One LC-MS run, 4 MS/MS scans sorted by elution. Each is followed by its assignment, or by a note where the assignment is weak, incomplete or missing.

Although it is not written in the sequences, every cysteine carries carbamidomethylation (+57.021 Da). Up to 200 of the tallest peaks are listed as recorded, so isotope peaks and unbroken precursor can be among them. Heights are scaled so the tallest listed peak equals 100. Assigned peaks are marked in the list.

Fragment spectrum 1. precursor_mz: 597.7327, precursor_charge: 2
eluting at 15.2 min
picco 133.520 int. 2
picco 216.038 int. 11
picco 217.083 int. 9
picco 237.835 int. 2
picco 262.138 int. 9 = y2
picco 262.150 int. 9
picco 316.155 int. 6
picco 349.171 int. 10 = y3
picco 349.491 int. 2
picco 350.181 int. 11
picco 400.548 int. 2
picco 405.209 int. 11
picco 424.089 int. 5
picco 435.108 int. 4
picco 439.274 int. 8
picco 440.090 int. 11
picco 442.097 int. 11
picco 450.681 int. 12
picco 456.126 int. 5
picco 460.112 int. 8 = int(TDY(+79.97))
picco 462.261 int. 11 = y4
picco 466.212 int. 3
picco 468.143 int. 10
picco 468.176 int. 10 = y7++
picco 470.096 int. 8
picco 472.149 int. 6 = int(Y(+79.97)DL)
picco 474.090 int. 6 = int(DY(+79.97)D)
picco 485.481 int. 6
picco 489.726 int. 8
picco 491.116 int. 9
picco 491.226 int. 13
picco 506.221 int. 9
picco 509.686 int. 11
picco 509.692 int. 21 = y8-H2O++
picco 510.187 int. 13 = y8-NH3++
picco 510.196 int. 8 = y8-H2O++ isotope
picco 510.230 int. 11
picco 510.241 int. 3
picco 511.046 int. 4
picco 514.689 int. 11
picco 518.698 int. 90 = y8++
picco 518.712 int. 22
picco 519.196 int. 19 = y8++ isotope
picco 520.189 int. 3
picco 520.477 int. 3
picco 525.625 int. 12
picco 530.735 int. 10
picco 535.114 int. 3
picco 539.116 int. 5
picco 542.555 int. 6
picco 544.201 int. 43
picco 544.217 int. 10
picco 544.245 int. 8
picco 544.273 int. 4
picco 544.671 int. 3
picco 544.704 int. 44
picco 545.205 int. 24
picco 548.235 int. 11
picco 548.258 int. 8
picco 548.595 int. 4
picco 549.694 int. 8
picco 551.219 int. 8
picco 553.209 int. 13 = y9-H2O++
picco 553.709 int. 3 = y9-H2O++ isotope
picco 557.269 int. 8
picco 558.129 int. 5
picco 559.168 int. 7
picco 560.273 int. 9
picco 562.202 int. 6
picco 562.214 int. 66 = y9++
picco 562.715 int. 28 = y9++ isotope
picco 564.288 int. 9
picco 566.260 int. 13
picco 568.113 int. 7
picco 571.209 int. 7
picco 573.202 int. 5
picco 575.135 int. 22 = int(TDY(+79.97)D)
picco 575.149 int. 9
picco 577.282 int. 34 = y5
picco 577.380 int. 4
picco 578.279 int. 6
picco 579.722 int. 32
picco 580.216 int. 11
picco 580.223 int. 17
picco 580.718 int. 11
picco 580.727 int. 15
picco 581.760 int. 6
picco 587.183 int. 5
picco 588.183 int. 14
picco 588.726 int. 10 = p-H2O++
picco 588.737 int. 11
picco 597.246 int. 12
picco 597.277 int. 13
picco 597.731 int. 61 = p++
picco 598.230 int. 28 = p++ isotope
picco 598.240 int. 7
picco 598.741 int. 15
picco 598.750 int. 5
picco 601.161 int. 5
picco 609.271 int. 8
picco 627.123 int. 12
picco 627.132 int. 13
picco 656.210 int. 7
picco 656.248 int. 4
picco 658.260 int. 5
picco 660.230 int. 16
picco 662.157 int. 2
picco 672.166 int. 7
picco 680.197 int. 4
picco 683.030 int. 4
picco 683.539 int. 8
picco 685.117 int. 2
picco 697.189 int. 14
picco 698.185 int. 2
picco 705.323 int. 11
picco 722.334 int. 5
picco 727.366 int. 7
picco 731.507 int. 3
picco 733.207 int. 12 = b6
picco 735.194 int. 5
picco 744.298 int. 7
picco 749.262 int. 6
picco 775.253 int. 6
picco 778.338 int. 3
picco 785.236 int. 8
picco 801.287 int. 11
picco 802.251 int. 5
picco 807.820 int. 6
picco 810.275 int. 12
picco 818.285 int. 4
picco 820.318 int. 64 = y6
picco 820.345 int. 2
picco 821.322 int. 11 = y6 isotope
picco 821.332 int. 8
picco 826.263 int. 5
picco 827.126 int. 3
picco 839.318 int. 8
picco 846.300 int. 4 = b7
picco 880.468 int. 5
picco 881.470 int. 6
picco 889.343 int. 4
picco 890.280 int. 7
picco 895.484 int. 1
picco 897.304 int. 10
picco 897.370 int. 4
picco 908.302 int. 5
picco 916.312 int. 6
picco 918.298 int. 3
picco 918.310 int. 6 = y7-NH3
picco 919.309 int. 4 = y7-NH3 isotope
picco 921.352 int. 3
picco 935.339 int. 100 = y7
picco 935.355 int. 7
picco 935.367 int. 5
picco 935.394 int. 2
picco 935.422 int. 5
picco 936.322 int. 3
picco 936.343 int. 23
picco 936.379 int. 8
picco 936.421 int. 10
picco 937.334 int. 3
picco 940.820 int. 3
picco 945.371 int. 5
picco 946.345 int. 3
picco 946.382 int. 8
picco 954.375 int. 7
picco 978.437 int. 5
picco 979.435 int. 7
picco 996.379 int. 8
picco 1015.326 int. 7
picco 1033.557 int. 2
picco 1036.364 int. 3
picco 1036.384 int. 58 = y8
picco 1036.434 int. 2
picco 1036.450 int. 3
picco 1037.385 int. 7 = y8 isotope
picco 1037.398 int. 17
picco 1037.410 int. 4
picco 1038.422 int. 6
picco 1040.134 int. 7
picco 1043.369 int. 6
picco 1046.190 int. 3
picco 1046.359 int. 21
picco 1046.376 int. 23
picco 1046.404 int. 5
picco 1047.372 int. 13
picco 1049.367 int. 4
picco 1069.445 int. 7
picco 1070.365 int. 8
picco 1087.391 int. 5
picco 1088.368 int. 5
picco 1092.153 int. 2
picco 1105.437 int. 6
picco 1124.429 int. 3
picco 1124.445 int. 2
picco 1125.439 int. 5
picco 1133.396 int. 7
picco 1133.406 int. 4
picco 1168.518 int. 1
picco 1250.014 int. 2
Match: ASTDY(+79.97)DLSDK - high
Mods: phosphorylation on Y5
Chemical formula: C46H72N11O24P
Mass error: +1.6 ppm

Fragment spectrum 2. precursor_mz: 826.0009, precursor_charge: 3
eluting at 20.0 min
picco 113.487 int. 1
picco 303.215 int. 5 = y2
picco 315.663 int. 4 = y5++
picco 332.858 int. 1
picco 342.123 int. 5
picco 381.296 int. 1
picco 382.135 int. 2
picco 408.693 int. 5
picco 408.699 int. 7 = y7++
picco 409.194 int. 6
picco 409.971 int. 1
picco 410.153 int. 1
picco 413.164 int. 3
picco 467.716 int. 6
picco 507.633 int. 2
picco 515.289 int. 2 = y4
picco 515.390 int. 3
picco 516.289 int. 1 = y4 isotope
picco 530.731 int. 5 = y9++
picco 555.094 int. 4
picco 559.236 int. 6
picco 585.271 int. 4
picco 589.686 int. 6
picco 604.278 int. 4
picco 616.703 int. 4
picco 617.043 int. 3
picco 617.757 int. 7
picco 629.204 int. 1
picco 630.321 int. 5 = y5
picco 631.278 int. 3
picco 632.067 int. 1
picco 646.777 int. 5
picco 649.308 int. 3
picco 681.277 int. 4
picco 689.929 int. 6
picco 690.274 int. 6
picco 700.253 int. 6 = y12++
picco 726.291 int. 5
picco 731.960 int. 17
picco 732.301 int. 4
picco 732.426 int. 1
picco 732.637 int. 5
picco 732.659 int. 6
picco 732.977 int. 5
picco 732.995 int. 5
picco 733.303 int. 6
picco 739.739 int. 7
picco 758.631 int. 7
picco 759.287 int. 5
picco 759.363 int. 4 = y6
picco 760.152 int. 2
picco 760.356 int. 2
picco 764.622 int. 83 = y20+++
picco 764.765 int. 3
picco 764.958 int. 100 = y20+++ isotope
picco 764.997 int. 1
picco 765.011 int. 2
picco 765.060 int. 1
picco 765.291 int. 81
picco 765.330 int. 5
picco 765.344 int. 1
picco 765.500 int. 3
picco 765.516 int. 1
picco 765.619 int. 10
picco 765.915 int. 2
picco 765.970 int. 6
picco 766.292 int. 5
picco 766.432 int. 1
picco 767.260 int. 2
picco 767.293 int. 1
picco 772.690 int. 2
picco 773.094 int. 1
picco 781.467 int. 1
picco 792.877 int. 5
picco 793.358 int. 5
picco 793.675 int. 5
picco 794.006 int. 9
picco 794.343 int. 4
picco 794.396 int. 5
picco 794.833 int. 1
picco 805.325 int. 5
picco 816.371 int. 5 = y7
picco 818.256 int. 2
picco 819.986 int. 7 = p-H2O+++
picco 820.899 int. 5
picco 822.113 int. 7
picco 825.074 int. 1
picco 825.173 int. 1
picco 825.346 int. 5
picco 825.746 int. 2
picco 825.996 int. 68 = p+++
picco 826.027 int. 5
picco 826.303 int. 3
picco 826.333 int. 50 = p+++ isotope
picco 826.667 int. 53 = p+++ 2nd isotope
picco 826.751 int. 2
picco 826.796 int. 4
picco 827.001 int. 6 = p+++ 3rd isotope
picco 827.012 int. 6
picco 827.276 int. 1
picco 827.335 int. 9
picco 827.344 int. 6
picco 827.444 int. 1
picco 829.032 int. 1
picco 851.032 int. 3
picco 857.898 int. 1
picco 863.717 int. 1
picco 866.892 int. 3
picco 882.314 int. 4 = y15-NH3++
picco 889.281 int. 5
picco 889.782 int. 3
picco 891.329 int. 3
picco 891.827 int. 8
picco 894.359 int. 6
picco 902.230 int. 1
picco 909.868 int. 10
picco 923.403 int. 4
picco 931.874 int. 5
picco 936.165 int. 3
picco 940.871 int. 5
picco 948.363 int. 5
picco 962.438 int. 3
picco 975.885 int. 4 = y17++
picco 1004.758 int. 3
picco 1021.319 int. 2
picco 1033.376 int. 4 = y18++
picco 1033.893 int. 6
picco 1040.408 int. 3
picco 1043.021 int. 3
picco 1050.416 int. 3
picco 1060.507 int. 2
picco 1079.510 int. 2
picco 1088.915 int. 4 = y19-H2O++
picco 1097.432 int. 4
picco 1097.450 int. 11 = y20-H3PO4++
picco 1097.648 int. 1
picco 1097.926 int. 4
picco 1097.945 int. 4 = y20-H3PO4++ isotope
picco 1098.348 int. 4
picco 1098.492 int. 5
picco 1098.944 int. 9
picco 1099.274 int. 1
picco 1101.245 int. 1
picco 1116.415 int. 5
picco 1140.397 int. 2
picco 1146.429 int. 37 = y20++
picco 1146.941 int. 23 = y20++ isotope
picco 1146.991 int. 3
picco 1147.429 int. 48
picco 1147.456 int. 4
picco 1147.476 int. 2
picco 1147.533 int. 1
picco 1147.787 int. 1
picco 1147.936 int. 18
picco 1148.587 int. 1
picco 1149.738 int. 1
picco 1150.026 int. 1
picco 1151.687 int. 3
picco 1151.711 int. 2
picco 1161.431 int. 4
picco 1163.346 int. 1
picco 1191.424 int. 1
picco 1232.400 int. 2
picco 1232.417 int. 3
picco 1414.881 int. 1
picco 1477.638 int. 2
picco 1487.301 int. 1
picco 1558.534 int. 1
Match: AIPEDAVHEDS(+79.97)GDEDGEDPDKR - fairly high
Mods: phosphorylation on S11
Chemical formula: C96H147N28O47P
Mass error: +3.9 ppm

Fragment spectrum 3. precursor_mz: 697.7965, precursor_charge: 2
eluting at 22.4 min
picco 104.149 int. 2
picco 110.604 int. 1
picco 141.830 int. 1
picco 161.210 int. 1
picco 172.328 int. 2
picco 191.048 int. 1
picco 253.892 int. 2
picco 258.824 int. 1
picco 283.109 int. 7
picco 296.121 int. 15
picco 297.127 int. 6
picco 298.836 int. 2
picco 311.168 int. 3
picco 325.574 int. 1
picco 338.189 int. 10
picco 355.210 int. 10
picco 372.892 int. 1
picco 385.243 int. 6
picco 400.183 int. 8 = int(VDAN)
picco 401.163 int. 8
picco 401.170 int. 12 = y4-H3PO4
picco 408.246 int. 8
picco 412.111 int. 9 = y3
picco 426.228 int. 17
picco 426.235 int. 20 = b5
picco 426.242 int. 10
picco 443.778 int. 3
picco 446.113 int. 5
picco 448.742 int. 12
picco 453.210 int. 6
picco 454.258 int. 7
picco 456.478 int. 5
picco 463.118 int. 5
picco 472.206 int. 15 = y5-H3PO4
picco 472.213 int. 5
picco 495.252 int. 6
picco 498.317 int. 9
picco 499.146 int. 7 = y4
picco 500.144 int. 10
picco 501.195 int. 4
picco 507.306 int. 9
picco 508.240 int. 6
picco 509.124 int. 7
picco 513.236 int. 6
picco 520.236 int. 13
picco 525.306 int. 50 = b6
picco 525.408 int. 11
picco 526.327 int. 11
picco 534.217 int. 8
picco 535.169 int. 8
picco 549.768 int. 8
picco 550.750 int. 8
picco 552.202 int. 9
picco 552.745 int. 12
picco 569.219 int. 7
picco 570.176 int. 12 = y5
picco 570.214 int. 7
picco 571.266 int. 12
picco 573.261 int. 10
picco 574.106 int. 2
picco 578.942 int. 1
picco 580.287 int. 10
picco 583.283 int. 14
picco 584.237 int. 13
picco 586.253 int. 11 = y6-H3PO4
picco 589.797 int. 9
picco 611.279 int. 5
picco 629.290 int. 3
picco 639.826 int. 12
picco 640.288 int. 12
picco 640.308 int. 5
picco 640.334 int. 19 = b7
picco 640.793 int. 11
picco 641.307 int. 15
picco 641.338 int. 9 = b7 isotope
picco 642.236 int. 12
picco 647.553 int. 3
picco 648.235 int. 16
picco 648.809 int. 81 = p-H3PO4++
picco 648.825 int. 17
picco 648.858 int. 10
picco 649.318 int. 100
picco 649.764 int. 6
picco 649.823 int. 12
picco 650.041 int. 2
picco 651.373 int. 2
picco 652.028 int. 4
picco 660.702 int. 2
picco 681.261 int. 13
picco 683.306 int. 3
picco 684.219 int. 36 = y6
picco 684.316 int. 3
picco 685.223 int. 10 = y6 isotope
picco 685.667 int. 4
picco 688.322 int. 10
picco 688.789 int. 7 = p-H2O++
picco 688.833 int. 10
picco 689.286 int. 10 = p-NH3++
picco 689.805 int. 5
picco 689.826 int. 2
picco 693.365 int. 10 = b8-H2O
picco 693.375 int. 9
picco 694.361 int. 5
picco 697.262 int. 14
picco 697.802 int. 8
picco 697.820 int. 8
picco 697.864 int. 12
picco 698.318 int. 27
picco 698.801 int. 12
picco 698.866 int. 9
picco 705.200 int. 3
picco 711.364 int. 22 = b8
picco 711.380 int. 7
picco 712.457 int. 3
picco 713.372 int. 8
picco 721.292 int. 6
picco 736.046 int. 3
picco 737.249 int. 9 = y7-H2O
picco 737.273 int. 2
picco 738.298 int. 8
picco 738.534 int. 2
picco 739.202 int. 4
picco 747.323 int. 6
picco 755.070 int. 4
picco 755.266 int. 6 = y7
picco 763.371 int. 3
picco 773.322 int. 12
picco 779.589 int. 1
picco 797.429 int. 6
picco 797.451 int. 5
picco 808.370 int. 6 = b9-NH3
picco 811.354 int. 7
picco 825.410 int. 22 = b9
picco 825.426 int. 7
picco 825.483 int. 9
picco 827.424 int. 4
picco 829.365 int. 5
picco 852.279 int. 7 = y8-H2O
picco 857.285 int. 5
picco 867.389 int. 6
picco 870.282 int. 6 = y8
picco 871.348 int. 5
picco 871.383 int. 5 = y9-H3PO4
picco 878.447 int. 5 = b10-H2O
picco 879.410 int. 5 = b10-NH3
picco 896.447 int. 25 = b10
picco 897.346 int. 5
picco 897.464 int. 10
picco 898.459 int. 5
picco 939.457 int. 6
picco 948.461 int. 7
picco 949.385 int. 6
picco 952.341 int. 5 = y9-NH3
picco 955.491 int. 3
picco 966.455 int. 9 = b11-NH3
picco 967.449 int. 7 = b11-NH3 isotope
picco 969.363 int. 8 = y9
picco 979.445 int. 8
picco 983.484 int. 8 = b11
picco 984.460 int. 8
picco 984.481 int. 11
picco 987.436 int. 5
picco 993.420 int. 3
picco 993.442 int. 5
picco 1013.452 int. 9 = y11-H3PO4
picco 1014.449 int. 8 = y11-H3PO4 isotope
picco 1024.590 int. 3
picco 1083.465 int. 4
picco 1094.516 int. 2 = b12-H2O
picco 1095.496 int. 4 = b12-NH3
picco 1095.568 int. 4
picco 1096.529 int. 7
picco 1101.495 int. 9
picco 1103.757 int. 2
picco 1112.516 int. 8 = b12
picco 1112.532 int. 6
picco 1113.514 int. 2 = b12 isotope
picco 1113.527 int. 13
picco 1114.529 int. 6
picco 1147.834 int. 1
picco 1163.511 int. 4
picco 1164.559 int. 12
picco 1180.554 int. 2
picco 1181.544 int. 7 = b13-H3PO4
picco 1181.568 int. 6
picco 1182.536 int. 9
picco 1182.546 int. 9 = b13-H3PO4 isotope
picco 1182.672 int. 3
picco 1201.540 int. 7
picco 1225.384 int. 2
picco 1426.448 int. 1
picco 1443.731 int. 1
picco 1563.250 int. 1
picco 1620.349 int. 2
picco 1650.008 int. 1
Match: PVSAAVDANASES(+79.97)P - high
Mods: phosphorylation on S13
Chemical formula: C54H88N15O26P
Mass error: +1.6 ppm

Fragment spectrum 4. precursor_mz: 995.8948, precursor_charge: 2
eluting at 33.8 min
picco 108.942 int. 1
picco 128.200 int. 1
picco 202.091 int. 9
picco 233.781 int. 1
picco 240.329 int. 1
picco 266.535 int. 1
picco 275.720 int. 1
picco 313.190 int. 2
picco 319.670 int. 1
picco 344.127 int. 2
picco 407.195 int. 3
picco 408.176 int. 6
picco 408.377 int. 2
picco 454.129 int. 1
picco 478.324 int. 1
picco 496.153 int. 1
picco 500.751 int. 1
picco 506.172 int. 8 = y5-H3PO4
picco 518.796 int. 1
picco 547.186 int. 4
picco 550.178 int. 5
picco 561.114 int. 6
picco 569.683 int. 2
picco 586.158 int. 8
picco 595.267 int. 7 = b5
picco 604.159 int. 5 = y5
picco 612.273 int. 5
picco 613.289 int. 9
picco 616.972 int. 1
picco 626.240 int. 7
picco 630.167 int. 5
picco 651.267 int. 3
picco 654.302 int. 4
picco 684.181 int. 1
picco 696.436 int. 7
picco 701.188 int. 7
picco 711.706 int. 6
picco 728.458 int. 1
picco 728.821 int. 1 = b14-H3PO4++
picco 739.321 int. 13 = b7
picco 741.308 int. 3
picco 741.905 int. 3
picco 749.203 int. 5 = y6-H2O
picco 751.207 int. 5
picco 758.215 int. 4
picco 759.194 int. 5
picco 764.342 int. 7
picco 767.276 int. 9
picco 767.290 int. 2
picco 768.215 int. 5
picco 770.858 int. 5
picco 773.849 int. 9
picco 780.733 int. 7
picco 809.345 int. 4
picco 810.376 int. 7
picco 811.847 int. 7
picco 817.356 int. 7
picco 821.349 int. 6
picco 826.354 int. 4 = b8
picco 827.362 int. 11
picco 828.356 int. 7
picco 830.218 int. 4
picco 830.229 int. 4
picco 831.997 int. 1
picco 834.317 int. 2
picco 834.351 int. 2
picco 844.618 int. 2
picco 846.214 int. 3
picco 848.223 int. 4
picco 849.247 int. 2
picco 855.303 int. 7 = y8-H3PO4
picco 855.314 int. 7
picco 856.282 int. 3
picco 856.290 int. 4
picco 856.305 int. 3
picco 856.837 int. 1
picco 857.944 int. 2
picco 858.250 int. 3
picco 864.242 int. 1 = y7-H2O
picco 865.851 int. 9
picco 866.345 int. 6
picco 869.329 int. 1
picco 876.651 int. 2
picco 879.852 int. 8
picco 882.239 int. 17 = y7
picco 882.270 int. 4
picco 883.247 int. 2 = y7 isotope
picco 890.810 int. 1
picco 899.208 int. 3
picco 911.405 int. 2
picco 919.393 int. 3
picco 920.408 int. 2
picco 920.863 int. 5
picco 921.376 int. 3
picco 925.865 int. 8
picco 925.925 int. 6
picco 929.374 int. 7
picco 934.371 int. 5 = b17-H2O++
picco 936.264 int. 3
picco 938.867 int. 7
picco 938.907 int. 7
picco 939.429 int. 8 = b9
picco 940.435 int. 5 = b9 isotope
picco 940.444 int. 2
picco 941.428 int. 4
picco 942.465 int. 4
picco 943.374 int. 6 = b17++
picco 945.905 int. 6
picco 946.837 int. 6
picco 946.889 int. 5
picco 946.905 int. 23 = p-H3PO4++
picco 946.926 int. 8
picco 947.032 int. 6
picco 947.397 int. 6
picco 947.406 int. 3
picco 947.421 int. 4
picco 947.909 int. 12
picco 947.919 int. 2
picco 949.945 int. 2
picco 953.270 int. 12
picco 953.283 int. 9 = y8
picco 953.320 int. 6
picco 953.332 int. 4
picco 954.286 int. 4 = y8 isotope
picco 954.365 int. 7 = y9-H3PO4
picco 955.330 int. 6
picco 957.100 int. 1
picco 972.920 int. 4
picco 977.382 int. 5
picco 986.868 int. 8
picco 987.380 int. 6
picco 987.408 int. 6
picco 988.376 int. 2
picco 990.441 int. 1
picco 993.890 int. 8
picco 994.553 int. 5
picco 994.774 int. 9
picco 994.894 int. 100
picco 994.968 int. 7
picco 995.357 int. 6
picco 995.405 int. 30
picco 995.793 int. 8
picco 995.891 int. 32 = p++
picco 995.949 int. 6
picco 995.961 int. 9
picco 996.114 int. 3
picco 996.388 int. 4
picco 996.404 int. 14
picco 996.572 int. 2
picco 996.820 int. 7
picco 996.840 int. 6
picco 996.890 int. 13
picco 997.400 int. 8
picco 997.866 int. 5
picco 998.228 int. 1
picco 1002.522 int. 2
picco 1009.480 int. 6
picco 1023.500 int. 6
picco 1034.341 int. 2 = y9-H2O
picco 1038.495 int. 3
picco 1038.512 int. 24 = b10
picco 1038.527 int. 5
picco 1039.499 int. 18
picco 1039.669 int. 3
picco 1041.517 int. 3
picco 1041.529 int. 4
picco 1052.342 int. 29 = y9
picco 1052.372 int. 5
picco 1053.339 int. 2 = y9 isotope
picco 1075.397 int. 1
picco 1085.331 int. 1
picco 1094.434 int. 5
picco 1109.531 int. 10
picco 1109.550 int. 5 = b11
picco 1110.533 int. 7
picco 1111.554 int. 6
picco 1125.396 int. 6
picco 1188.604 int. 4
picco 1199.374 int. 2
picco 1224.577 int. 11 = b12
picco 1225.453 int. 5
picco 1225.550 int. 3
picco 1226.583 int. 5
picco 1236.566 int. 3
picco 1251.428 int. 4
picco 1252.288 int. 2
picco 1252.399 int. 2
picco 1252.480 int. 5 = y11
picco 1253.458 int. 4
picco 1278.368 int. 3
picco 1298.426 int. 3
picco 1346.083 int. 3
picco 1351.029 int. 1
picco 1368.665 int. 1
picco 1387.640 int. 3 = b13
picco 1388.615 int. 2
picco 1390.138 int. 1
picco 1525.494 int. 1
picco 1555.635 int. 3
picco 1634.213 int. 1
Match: HPCSLGSSLVADYS(+79.97)DSES - low or HPCSLGSSLVADYSDS(+79.97)ES - very low or HPCSLGSSLVADY(+79.97)SDSES - very low

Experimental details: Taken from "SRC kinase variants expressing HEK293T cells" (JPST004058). This sample is of Homo sapiens origin. Lysate digested with EasyPep Mini kit; phosphopeptides enriched with High-Select TiO2 kit; LC-MS/MS. Proteolytic enzyme: trypsin.